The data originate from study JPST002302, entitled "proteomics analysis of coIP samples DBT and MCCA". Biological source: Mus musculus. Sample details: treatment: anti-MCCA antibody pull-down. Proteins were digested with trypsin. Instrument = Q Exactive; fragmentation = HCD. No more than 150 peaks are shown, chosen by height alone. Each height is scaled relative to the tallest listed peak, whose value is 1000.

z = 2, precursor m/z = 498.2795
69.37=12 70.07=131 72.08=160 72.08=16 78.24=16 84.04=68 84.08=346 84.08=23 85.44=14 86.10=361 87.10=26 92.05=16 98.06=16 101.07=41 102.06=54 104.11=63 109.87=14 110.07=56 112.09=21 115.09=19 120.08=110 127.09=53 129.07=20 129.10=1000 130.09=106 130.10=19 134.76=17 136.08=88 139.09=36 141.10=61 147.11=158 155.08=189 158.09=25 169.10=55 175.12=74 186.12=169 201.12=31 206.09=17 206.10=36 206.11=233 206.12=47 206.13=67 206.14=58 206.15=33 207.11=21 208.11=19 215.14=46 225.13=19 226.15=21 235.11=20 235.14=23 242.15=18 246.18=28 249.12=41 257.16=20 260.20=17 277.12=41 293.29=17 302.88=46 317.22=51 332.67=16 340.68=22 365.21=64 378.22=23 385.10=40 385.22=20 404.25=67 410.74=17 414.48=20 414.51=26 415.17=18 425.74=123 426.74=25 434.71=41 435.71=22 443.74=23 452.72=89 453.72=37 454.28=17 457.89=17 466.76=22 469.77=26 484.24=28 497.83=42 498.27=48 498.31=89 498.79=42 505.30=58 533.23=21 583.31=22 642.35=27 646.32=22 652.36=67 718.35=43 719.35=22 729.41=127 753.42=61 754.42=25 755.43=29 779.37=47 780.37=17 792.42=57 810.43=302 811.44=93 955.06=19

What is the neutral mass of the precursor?
Mass (neutral) 994.544 Da, computed as (m/z − 1.00728) × 2.

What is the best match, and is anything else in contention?
GKGTFTSGLK
Confidence: confident
Next best: none

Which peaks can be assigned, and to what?
129.10 = y1-H2O+, 86.10 = Imm-L/I, 84.08 = Imm-K-NH3, 810.43 = y8+, 186.12 = b2+, 147.11 = y1+, 120.08 = Imm-F, 130.09 = y1-NH3+, 811.44 = y8+ 13C, 652.36 = y6+, 404.25 = y4+, 753.42 = y7+, 505.30 = y5+, 792.42 = y8-H2O+, 169.10 = b2-NH3+, 317.22 = y3+, 718.35 = b8-H2O+, 87.10 = Imm-L/I 13C, 469.77 = y9++, 754.42 = y7+ 13C, 719.35 = b8-H2O+ 13C, 130.10 = y1-H2O+ 13C, 225.13 = b3-H2O+, 260.20 = y2+

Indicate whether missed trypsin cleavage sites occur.
1 altogether: after K2.

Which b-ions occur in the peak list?
b2.